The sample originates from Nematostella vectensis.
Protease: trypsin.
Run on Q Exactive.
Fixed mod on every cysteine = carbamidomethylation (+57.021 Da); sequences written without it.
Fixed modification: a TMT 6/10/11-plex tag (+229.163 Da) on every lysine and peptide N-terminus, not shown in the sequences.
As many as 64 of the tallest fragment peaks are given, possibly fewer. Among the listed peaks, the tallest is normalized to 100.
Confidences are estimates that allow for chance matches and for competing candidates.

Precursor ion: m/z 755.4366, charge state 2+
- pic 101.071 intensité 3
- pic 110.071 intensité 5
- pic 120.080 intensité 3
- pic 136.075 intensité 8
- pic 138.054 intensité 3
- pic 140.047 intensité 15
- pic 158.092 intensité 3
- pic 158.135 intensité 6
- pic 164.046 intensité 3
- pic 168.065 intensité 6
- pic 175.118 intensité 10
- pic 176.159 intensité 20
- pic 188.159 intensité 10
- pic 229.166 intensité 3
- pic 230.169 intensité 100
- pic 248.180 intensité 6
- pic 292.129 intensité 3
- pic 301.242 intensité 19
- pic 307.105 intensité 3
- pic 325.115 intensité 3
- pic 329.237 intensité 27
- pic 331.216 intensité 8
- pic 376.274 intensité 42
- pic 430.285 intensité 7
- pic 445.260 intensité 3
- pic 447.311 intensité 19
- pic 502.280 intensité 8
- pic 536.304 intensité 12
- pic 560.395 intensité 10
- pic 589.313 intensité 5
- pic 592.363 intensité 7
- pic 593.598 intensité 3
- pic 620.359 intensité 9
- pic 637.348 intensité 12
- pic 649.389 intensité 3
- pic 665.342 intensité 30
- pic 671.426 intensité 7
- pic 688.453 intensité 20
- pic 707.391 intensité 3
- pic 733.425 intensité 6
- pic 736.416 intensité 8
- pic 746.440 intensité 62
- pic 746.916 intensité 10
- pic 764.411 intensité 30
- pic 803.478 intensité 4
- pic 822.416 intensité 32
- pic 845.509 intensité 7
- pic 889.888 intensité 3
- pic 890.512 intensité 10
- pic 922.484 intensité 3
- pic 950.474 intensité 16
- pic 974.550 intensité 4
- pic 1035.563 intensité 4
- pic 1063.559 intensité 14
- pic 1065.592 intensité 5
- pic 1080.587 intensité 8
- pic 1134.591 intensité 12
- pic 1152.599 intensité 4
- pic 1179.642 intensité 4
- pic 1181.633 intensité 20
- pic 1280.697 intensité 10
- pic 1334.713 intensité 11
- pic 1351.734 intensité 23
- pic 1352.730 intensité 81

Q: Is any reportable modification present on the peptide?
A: Yes. Present: oxidation to kynurenine on W3.

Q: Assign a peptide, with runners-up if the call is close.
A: VTW(kyn)SDQLAK
Assignment confidence: 0.90
Next best: nothing close

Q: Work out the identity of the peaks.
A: {"y1 +K": 376.274, "y2 +A": 447.311, "y3 +L": 560.395, "y4 +Q": 688.453, "y5 +D": 803.478, "y6 +S": 890.512, "y7 +W(kyn)": 1080.587, "y8 +T": 1181.633, "b1 +V": 329.237, "b2 +T": 430.285, "b3 +W(kyn)": 620.359, "b4 +S": 707.391, "b5 +D": 822.416, "b6 +Q": 950.474, "b7 +L": 1063.559, "b8 +A": 1134.591, "y4-NH3": 671.426, "a1": 301.242, "a3": 592.363, "a6": 922.484, "a7": 1035.563, "prec-NH3++": 746.916, "internal TW(kyn)": 292.129, "Q immonium": 101.071, "intact tag": 230.169}